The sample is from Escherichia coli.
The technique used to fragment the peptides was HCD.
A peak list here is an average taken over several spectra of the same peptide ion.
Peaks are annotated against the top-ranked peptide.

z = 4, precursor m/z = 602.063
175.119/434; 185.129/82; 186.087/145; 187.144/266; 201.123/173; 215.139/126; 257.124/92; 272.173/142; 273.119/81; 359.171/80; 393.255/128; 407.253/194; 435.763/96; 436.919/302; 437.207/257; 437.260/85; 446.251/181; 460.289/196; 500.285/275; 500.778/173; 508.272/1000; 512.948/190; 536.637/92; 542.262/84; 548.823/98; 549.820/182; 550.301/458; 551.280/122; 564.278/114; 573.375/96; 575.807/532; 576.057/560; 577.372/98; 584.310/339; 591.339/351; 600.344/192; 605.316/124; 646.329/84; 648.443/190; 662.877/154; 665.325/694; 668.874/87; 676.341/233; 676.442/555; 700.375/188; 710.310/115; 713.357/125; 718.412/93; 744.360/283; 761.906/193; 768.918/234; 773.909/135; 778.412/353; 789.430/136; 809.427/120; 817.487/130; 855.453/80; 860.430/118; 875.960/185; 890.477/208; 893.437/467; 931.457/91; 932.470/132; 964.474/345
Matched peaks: 175.119 y1; 550.301 y4; 665.325 y5; 778.412 y6; 893.437 y7; 964.474 y8; 744.360 y13^2+; 542.262 y14^3+; 359.171 b3; 273.119 y2-17
Sequences that fit: {"(cam)-IGMPLLVHGEVTHADIDIFDR": 0.70, "IGM(cam)PLLVHGEVTHADIDIFDR": 0.25}
The doubt is over which residue is modified.
Organism: Escherichia coli